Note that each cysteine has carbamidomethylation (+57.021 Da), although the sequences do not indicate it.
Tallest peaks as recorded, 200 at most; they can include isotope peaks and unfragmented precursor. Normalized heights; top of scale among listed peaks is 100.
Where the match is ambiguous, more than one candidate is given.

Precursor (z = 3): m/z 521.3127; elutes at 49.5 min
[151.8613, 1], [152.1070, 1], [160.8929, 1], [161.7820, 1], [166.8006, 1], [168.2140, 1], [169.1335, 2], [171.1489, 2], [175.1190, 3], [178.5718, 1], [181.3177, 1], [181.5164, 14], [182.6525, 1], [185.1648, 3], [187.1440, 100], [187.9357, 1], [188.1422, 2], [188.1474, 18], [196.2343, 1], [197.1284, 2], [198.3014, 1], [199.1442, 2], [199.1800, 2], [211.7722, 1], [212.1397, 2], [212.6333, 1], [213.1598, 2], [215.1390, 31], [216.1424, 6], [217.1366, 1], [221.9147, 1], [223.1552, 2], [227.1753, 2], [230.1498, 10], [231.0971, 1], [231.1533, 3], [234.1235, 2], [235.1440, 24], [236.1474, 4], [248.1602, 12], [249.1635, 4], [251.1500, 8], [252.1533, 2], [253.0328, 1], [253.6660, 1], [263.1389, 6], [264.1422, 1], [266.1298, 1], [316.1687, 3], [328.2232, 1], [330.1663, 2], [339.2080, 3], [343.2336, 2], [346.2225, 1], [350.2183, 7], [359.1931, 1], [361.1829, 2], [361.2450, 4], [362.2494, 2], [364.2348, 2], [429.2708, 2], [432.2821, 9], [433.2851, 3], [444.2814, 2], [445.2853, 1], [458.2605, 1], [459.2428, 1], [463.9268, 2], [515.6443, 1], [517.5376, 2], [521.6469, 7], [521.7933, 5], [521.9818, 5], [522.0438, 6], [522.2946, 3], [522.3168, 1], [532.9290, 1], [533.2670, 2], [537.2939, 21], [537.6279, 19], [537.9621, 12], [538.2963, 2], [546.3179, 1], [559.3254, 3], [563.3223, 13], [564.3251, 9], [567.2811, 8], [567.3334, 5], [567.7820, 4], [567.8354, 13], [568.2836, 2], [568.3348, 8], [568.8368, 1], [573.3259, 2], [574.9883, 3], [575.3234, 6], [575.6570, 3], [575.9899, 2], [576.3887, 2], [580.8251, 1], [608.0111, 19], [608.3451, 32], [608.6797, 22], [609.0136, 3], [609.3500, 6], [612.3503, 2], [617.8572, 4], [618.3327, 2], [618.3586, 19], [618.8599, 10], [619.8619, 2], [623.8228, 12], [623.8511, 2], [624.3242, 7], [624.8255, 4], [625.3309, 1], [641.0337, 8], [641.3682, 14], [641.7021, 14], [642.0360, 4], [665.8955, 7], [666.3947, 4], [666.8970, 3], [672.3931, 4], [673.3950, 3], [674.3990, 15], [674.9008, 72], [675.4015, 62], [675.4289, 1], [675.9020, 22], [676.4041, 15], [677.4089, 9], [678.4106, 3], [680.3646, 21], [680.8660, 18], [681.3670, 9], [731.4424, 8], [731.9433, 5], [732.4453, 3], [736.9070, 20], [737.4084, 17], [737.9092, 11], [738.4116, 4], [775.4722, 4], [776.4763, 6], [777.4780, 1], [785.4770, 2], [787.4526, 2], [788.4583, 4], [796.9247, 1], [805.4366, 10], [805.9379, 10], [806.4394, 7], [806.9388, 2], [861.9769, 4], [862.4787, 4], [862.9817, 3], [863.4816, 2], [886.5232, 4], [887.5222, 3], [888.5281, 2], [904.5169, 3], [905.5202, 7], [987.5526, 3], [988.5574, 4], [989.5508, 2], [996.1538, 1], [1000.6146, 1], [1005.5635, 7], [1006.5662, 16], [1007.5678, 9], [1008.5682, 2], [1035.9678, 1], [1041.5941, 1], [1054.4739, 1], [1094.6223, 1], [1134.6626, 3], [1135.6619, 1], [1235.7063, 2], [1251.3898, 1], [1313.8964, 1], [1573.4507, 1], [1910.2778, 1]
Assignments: a2 = 187.14, b2 = 215.14, a2 M+1 = 188.15, y12++ = 674.40, y5 = 563.32, y2 = 248.16, y2-H2O = 230.15, y4 = 432.28, y5 M+1 = 564.33, y9 = 1005.56, b2 M+1 = 216.14, y10++ = 567.33, y3 = 361.25, y2 M+1 = 249.16, b8 = 886.52, y11++ = 617.86, y7 = 775.47, b8 M+1 = 887.52, y8 = 904.52, internal IMA = 316.17, y4 M+1 = 433.29, y9-H2O = 987.55, y2-H2O M+1 = 231.15, b7 = 787.45, internal TEV = 330.17, y3-H2O = 343.23, b4 = 429.27, b8 M+2 = 888.53, internal LTKT = 444.28, y3 M+1 = 362.25, b2-H2O = 197.13, internal KTEV = 458.26, b3 = 328.22, internal KTE = 359.19, internal LTKT M+1 = 445.29
Top hit: TLLTKTEVIMAITK
Reliability: 0.99
Share of listed intensity explained: 25%; Cleavages seen: 11 of 13; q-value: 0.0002; From protein: Uncharacterized protein (CHLRE_09g392282v5, A0A2K3DE97); Precursor neutral mass: 1560.916 Da; Residues whose order the peaks leave open: T1-L2, T13-K14

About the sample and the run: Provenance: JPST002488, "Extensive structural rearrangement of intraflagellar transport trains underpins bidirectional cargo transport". Organism of origin: Chlamydomonas reinhardtii. Proteins were proteolysed with trypsin. Mass spectrometer used: Orbitrap Eclipse.